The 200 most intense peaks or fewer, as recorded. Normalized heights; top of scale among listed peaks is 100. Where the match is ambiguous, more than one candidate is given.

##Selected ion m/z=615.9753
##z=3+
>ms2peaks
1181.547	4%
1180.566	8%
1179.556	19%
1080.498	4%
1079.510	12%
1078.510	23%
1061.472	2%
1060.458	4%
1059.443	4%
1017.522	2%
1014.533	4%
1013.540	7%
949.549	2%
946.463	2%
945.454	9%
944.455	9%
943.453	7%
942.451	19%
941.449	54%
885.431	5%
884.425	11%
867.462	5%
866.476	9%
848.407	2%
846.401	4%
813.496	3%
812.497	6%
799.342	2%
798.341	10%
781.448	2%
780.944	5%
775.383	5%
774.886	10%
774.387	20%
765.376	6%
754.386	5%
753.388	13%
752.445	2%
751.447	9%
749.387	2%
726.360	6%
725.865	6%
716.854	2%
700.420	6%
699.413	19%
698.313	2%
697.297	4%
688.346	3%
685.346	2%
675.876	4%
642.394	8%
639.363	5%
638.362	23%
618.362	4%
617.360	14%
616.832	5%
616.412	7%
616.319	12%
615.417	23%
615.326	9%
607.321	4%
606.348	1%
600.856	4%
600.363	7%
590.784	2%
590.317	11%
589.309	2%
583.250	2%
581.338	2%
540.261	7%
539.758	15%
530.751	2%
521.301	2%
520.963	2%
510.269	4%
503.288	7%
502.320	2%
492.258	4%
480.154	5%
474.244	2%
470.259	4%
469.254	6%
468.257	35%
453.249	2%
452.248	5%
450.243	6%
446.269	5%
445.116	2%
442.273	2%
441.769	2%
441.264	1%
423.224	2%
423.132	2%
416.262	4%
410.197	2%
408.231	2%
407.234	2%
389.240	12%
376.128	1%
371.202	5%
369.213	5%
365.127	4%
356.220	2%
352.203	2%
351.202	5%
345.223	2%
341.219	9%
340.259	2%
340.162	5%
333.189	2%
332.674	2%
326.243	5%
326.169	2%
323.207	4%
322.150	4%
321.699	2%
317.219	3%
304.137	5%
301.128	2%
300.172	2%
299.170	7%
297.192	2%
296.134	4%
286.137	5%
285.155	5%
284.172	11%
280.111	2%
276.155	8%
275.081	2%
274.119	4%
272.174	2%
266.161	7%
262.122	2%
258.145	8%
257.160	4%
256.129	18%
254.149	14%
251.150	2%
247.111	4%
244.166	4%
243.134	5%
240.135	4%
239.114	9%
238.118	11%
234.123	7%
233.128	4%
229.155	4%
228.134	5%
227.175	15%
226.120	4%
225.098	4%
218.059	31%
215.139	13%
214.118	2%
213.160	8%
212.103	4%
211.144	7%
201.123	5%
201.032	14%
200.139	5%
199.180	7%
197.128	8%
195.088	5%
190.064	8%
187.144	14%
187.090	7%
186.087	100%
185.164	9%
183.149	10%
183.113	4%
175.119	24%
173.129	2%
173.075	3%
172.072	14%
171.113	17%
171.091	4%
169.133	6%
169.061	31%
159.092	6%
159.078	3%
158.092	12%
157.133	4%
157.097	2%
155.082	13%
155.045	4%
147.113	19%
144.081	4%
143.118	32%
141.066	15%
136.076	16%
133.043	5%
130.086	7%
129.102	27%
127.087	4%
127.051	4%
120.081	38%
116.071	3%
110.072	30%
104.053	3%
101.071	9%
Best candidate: ANLPGTITHGMYSSAAVR
Est. probability: 0.99
Calculated mass: 1844.9203 Da
Share of listed intensity explained: 36%
Protein match: Fatty acid synthase subunit beta (cel-2, V5IMJ4)
Species: Neurospora crassa
Precursor neutral mass: 1844.904 Da
Termini: one end was not made by the enzyme
Residues whose order the peaks leave open: A1-N2, G5-I7, Y12-S13, A16-V17
Peak assignments: 175.119 -> y1; 345.223 -> y3; 416.262 -> y4; 503.288 -> y5; 753.388 -> y7; 884.425 -> y8; 941.449 -> y9; 1078.510 -> y10; 539.758 -> y10++; 1179.556 -> y11; 725.865 -> y14++; 774.387 -> y15++; 186.087 -> b2; 299.170 -> b3; 257.160 -> y2-NH3; 530.751 -> y10-H2O++; 688.346 -> y13-H2O++; 716.854 -> y14-H2O++; 765.376 -> y15-H2O++; 169.061 -> b2-NH3; 158.092 -> a2; 238.118 -> int PGT-H2O; 256.129 -> int PGT; 296.134 -> int THG; 369.213 -> int LPGT; 470.259 -> int PGTIT; 607.321 -> int PGTITH; 104.053 -> immonium M; 110.072 -> immonium H; 136.076 -> immonium Y; 187.090 -> b2 13C; 300.172 -> b3 13C; 540.261 -> y10++ 13C; 726.360 -> y14++ 13C; 754.386 -> y7 13C; 774.886 -> y15++ 13C; 775.383 -> y15++ 13C2; 885.431 -> y8 13C; 942.451 -> y9 13C; 943.453 -> y9 13C2; 1079.510 -> y10 13C; 1180.566 -> y11 13C

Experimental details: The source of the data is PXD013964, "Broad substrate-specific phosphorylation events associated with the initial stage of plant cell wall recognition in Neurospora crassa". The sample is from Neurospora crassa. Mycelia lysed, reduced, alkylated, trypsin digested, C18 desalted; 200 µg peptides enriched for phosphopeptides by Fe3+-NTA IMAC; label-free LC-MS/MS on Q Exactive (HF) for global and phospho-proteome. The sample: strain: FGSC 2489; genotype: wild type; medium: Vogel's salts, pre-grown on 2% sucrose; treatment: glucomannodextrins; dose: 2 mM; time: 2 minute. Digested with trypsin.